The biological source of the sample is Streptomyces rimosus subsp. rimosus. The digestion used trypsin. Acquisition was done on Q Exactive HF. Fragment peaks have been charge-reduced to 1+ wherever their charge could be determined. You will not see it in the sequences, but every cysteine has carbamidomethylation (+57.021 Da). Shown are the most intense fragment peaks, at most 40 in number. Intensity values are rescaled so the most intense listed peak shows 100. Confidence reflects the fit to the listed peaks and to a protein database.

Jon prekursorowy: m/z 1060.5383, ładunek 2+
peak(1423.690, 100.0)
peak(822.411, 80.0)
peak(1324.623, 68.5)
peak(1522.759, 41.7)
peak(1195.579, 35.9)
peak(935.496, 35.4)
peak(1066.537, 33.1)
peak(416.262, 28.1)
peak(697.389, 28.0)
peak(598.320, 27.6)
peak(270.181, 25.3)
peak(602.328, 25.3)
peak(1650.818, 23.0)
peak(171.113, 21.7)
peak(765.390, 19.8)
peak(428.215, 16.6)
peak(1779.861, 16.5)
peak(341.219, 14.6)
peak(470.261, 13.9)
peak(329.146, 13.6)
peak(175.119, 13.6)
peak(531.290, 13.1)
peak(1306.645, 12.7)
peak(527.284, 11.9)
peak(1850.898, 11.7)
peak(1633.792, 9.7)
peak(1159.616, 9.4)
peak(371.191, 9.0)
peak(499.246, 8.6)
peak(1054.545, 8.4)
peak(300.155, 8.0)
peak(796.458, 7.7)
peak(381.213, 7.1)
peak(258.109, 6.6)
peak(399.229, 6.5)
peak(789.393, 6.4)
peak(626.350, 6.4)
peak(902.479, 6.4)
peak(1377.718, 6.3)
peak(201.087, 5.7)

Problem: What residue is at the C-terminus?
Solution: Arginine, R.

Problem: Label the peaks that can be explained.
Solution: 171.113 (b2); 175.119 (y1); 201.087 (int. AE); 258.109 (int. EQ); 270.181 (b3); 300.155 (int. VAE); 329.146 (int. AEQ); 341.219 (b4); 416.262 (y3); 428.215 (int. VAEQ); 470.261 (b5); 531.290 (y4); 598.320 (b6); 602.328 (y5); 697.389 (b7); 765.390 (y6); 796.458 (b8); 822.411 (y7); 935.496 (y8); 1054.545 (b10); 1066.537 (y9); 1195.579 (y10); 1324.623 (y11); 1423.690 (y12); 1522.759 (y13); 1633.792 (y14-NH3); 1650.818 (y14); 1779.861 (y15); 1850.898 (y16)

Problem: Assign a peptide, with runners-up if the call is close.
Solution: AVVAEQVVEEMLGYADQIR
Conf.: very high

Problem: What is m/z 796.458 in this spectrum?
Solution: The ion observed at m/z 796.458 is b8. It represents the first 8 residues (AVVAEQVV), charge 1+.

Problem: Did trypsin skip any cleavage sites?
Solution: None present.

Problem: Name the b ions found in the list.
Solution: b2, b3, b4, b5, b6, b7, b8 and b10.